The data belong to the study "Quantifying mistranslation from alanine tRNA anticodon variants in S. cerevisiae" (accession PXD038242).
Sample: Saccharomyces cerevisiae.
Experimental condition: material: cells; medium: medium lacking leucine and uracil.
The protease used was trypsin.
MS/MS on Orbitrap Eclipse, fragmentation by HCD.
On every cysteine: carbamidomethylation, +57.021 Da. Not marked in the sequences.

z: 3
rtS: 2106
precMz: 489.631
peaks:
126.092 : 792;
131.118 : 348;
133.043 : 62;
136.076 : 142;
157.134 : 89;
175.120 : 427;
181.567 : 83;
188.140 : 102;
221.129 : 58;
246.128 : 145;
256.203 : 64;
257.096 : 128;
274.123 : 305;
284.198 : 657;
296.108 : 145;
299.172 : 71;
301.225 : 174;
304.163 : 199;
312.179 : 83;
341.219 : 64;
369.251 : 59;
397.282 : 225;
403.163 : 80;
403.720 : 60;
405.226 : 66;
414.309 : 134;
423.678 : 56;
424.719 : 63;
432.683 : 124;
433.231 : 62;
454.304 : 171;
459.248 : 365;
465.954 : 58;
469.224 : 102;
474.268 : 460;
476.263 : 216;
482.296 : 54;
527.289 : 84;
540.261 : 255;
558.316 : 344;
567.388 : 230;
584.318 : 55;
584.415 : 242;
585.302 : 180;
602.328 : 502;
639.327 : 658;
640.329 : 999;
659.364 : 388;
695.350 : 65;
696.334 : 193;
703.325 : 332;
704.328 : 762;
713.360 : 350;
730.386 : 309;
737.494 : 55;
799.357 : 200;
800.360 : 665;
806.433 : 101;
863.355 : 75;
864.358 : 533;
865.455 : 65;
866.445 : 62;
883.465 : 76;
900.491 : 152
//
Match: not identified
Observed mass: 1465.871 Da